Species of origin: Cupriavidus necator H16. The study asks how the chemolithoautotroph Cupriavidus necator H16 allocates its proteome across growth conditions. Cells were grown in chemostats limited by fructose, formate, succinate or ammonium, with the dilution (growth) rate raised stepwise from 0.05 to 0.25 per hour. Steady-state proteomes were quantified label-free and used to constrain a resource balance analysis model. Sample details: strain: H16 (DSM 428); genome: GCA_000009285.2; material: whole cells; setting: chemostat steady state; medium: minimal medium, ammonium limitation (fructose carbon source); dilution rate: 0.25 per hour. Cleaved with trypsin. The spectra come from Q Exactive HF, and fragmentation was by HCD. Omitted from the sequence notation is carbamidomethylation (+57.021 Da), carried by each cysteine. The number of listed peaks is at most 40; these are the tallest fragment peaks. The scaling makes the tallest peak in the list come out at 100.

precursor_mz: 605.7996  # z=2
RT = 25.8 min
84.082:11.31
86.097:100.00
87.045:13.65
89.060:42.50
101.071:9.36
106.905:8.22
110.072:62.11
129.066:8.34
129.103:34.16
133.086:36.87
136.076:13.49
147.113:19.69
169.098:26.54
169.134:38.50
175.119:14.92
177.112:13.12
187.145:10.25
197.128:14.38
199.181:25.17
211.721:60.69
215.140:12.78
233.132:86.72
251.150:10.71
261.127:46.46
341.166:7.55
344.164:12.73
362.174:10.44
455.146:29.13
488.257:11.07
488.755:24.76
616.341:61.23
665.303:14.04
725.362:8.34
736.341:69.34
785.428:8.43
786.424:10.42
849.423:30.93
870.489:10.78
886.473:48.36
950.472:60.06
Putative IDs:
* M[+15.9949]ITIATNM[+15.9949]AGR (99%)
Calculated monoisotopic mass: 1209.5846 Da; Error: +0.1 ppm; Backbone bonds with an ion: 5 of 10; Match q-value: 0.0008; Species: Cupriavidus necator
Explained peaks:
  175.119 y1+
  665.303 y6+
  736.341 y7+
  849.423 y8+
  950.472 y9+
  261.127 b2+
  362.174 b3+
  785.428 y8-CH4SO+
  886.473 y9-CH4SO+
  197.128 b2-CH4SO+
  344.164 b3-H2O+
  233.132 a2+
  86.097 immonium L/I